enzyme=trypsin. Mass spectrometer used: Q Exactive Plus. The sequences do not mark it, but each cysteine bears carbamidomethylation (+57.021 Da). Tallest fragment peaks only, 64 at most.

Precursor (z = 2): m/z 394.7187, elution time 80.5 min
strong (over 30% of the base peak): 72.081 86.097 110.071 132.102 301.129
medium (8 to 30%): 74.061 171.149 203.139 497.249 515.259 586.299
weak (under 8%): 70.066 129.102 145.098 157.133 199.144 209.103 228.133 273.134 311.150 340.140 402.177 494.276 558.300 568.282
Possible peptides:
* HYTIAAL 98%
Formula: C37H57N9O10 | Calculated mass: 787.4228 Da | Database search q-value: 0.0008 | Protein: Transthyretin (TTR, O46375) | Location: 124-130 | Observed mass: 787.423 Da
Marked peaks: L/I immonium (86.097); y1 (132.102); b2 (301.129); H immonium (110.071); y2 (203.139); b5 (586.299); b4 (515.259); T immonium (74.061); b4-18 (497.249); a2 (273.134); b3 (402.177); a5 (558.300); b5-18 (568.282)